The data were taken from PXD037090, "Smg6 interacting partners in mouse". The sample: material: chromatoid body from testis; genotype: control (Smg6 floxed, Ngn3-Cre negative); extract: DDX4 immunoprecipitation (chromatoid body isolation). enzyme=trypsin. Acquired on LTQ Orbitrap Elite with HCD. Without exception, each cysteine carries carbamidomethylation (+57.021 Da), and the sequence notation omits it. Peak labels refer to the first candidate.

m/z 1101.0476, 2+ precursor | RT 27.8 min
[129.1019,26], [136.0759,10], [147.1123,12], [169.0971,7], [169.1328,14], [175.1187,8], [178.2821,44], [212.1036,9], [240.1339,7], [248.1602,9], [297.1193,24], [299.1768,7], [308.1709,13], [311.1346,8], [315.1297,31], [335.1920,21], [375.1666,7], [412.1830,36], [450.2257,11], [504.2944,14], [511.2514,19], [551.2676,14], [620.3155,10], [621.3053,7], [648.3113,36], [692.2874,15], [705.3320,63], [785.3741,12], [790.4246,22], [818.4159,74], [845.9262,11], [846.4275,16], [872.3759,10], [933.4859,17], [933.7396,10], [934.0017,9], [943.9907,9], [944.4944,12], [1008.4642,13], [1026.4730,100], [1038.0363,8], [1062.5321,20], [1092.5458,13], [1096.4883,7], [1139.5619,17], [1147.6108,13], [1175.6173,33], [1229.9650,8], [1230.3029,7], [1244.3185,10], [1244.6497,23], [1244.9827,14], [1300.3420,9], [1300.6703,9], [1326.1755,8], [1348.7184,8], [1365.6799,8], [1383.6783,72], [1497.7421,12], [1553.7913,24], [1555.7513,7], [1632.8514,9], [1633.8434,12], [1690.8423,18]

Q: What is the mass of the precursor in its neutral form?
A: Take the m/z, subtract 1.00728, multiply what remains by 2, and you get 2200.081 Da.

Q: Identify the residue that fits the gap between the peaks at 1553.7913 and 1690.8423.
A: A difference of 137.0510 is observed; it matches histidine (H), residue mass 137.0589.

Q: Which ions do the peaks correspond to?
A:
  147.1123 y1 +K
  248.1602 y2 +T
  335.1920 y3 +S
  551.2676 y5 +TD
  785.3741 y7 +SF
  1026.4730 y10 +PGS
  1139.5619 y11 +L
  1383.6783 y13 +PF
  1553.7913 y15 +GL
  1690.8423 y16 +H
  845.9262 y16 2+
  943.9907 y18 2+ +PV
  315.1297 b3 +[Acetyl]-GTN
  412.1830 b4 +P
  511.2514 b5 +V
  648.3113 b6 +H
  705.3320 b7 +G
  818.4159 b8 +L
  1062.5321 b10 +PF
  1175.6173 b11 +L
  129.1019 y1-H2O
  1008.4642 y10-H2O
  1365.6799 y13-H2O
  297.1193 b3-H2O
  620.3155 a6
  790.4246 a8
  212.1036 int(NP)
  308.1709 int(HGL)
  504.2944 int(PVHGL)
  846.4275 y16 2+ isotope
  944.4944 y18 2+ isotope

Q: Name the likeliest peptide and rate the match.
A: [Acetyl]-GTNPVHGLPFLPGSSFTDSTK, 0.99

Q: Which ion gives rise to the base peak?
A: The ion y10 gives the peak at m/z 1026.4730; it corresponds to the last 10 residues (PGSSFTDSTK), charge 1+.

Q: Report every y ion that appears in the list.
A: y1, y2, y3, y5, y7, y10, y11, y13, y15, y16 and y18.